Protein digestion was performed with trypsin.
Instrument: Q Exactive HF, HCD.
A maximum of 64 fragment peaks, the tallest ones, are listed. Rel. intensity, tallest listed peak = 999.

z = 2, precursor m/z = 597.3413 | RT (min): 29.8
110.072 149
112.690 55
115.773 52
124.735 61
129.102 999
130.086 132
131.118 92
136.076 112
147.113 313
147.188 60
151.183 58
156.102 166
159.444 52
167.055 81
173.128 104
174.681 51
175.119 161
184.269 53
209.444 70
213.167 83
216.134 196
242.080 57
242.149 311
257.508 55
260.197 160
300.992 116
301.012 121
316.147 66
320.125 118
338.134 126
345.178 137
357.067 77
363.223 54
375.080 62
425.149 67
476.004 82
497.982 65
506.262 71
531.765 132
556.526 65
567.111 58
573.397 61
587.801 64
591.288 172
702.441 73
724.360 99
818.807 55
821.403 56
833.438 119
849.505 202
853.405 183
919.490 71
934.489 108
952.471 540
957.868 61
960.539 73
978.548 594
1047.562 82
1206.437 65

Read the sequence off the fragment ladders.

A precursor at m/z 597.3413 with charge 2+ means a neutral mass of 1192.668 Da.

Series: y; read from: C-terminus; start: water plus a proton (19.018):
y1 147.113: +128.095 = K
y2 260.197: +113.084 = L/I
y 573.397: +313.200 = a gap that this step does not resolve
y 702.441: +129.044 = E
y 849.505: +147.064 = F
y 978.548: +129.043 = E
Spacing between the final y ion and MH+: 215.13 = a gap (could be K + S, in either order)

In the b series, reading runs from the N-terminus and begins at a proton (1.007):
b2 216.134: +215.127 = a gap (could be K + S, in either order)
b3 345.178: +129.044 = E
b 821.403: +476.225 = a gap that this step does not resolve
b 934.489: +113.086 = L/I
b 1047.562: +113.073 = L/I
Between the last b ion and the whole peptide (MH+ - H2O): 128.10 = K

Joining the ladders at b 821.403 and y 573.397: 200.12 = a gap (could be L/I + S, or T + V, in either order)

That gives [gap 215.127]EFE[gap 200.12]LLK; these steps do not settle the rest. L = Leu or Ile.

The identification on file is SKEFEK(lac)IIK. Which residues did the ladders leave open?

215.127 Da is SK, whose residues add up to 215.127.
200.12 Da is K(lac), whose residues add up to 200.116.
Calculated mass 1192.670 Da; observed 1192.668 Da.

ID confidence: 90%
Peak labels: 147.113 = y1+, 260.197 = y2+, 573.397 = y4+, 702.441 = y5+, 849.505 = y6+, 978.548 = y7+, 216.134 = b2+, 345.178 = b3+, 821.403 = b6+, 934.489 = b7+, 1047.562 = b8+, 129.102 = y1-H2O+, 130.086 = y1-NH3+, 960.539 = y7-H2O+